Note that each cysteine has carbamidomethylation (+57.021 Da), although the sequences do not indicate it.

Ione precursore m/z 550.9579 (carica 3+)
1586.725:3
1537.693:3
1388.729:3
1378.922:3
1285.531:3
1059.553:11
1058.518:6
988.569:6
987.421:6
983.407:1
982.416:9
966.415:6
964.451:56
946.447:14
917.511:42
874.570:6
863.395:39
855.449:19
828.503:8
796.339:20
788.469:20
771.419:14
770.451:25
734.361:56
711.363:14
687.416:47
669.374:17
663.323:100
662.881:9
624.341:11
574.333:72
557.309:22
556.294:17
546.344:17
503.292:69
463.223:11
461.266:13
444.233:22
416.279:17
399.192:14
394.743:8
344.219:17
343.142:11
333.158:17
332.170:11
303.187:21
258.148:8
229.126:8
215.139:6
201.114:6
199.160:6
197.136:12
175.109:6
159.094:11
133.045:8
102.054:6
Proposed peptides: {"KFANILTEACSLQR": "90%"}
Modified residues: only the fixed ones
Formula: C71H119N21O22S
Share of listed intensity explained: 62%
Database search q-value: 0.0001
Neutral mass: 1649.852 Da
Order not fixed by the main ion series: K1-I5, S11-R14
Peak annotations: 663.32 = y5+, 574.33 = b5+, 503.29 = y4+, 734.36 = y6+, 964.45 = y8+, 687.42 = b6+, 917.51 = b8+, 863.40 = y7+, 770.45 = b7-H2O+, 557.31 = b5-NH3+, 788.47 = b7+, 333.16 = FAN internal, 344.22 = b6++, 946.45 = y8-H2O+, 332.17 = y5++, 394.74 = b7++, 102.05 = immonium E, 215.14 = LT internal

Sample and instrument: Protein cleavage by trypsin.